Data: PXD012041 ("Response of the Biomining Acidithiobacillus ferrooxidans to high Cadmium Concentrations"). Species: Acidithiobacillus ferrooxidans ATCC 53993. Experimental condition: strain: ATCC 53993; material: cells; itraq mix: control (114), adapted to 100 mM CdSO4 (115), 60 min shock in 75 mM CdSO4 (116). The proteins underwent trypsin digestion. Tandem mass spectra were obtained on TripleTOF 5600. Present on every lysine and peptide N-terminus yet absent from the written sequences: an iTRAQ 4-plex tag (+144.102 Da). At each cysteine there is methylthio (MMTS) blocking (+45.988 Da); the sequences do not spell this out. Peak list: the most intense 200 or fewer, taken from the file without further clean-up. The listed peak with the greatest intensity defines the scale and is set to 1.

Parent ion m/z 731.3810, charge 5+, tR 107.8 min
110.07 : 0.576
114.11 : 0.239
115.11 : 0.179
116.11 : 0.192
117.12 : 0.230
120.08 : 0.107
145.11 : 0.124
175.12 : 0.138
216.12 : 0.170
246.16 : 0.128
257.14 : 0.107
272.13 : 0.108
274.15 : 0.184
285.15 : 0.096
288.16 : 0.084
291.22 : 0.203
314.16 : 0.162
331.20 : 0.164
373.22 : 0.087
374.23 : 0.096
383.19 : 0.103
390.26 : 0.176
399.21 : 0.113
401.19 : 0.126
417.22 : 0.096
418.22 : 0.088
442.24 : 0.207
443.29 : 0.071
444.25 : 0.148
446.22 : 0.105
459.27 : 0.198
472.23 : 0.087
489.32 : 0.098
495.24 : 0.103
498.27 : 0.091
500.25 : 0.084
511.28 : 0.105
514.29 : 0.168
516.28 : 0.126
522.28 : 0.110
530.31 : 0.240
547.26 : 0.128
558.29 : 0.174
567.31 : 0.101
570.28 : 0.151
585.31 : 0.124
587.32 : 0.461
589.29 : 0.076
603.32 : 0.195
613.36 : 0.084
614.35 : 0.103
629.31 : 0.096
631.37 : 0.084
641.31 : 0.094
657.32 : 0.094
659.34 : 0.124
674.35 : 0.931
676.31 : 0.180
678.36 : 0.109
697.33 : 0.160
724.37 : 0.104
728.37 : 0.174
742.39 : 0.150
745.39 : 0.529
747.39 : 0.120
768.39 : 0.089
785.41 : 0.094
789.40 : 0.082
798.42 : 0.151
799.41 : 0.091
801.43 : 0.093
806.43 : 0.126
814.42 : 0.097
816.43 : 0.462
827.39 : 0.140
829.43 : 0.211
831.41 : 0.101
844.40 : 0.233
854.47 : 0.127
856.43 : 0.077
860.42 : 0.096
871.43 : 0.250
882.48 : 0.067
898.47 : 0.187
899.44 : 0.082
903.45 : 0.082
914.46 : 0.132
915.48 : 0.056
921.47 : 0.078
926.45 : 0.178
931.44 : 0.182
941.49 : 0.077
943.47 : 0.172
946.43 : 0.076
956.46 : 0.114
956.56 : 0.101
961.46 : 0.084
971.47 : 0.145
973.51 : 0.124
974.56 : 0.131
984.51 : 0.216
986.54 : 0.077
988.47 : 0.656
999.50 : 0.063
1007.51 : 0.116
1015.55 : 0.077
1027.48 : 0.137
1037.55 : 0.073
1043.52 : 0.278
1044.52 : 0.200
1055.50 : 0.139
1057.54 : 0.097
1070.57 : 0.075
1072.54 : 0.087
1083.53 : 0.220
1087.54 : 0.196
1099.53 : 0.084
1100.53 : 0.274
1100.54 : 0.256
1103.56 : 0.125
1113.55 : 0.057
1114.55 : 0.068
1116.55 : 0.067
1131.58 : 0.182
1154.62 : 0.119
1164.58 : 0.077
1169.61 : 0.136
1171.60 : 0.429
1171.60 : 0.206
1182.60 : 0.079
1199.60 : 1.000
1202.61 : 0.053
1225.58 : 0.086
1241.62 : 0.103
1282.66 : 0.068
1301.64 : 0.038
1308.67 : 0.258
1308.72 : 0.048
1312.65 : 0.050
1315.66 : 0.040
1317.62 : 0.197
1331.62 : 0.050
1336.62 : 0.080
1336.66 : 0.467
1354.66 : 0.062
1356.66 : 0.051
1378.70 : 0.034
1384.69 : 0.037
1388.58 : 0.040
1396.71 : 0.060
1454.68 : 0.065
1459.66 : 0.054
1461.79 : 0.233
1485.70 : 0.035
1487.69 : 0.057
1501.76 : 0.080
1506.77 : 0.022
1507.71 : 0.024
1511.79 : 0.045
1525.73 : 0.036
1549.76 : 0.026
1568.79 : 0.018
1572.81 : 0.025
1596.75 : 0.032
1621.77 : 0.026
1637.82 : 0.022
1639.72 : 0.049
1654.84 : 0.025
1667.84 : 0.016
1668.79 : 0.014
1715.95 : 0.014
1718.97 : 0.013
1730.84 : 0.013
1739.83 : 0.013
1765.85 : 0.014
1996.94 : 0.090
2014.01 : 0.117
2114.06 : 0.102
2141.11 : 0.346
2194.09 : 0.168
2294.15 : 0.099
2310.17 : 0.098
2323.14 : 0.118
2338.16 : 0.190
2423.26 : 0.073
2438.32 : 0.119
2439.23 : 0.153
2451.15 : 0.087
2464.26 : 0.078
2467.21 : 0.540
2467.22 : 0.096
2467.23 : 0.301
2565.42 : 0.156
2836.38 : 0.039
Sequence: EVANAREEGVHFLFNRQPVEVVGDAASGAQGVR (99%)
Modified residues: only the fixed ones
Elemental formula: C155[13C]3H250N49[15N]O50
Error: +1.6 ppm
Explained intensity: 48%
Backbone bonds with an ion: 26 of 32
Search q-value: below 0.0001
Protein match: Glutamate synthase [NADPH] small chain (DN052_04000, A0A2W1KIE9)
Protein positions: 328-360
Taxon: Acidithiobacillus ferrooxidans
Observed mass: 3651.869 Da
Order not fixed by the main ion series: A5-E7, L13-N15, P18-V19, G31-V32
Identified fragments: 110.07 is immonium H | 114.11 is reporter | 115.11 is reporter | 116.11 is reporter | 117.12 is reporter | 120.08 is immonium F | 175.12 is y(1) | 246.16 is a(1) | 257.14 is y(5)-NH3^2 | 274.15 is b(1) | 331.20 is y(3) | 373.22 is b(2) | 418.22 is internal FNR | 442.24 is y(4)-NH3 | 444.25 is b(3) | 446.22 is b(11)^3 | 459.27 is y(4) | 495.24 is b(12)^3 | 522.28 is b(8)^2 | 530.31 is y(5) | 558.29 is b(4) | 570.28 is y(6)-NH3 | 585.31 is y(13)-NH3^2 | 587.32 is y(6) | 657.32 is y(7)-NH3 | 674.35 is y(7) | 728.37 is y(8)-NH3 | 745.39 is y(8) | 747.39 is y(16)-H2O^2 | 768.39 is b(6)-NH3 | 798.42 is y(9)-H2O | 799.41 is y(9)-NH3 | 816.43 is y(9) | 898.47 is y(18)^2 | 914.46 is b(7) | 931.44 is y(10) | 971.47 is y(11)-NH3 | 988.47 is y(11) | 1007.51 is b(16)^2 | 1043.52 is b(8) | 1044.52 is b(8) M+1 | 1072.54 is a(9) | 1083.53 is b(9)-NH3 | 1087.54 is y(12) | 1100.54 is b(9) | 1169.61 is b(19)^2 | 1171.60 is a(10) | 1199.60 is b(10) | 1308.67 is a(11) | 1315.66 is y(14) | 1336.66 is b(11) | 1396.71 is y(15)-H2O | 1511.79 is y(16) | 1730.84 is b(32)-H2O^2 | 2014.01 is b(16) | 2338.16 is b(19) | 2439.23 is a(20) | 2467.23 is b(20)